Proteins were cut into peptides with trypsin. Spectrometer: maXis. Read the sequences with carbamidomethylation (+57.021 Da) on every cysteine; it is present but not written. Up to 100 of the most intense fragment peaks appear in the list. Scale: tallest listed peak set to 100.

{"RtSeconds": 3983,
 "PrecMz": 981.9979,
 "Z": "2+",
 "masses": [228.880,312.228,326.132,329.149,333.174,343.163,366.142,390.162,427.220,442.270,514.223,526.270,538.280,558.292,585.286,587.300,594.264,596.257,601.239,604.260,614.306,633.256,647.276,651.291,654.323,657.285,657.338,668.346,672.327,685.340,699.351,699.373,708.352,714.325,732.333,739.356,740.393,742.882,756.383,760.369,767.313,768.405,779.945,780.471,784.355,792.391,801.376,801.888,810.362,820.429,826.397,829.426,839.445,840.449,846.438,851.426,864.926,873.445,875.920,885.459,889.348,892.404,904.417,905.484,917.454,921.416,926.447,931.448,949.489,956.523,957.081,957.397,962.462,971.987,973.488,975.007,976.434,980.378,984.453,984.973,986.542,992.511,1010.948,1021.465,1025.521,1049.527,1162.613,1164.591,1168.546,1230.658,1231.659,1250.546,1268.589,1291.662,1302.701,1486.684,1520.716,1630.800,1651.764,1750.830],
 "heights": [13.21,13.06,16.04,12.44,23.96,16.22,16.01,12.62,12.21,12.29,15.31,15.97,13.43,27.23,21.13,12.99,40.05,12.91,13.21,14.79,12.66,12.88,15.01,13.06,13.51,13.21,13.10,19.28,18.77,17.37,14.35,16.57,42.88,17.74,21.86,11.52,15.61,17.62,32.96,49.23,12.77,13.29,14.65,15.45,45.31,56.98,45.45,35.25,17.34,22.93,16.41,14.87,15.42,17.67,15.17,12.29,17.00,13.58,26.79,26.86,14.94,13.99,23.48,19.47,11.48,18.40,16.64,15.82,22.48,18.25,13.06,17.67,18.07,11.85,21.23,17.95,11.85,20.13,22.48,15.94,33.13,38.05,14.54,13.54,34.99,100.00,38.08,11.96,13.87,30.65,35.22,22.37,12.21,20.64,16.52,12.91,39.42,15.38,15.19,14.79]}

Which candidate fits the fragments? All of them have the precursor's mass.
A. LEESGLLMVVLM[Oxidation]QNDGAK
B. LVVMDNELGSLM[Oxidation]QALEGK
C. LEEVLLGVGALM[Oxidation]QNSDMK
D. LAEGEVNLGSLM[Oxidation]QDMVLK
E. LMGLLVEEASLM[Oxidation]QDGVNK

B, sequence LVVMDNELGSLM[Oxidation]QALEGK. Matched b and y fragment ions: 2 for A, 17 for B, 1 for C, 0 for D and 2 for E.

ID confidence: firm
Explained peaks: y3 at 333.17 | y7 at 792.39 | y8 at 905.48 | y9 at 992.51 | y10 at 1049.53 | y11 at 1162.61 | y12 at 1291.66 | y14 at 1520.72 | y15 at 1651.76 | y15++ at 826.40 | y16 at 1750.83 | y16++ at 875.92 | b3 at 312.23 | b5 at 558.29 | b6 at 672.33 | b7 at 801.38 | b15 at 1630.80 | b6-H2O at 654.32 | b7-NH3 at 784.36 | p-NH3++ at 973.49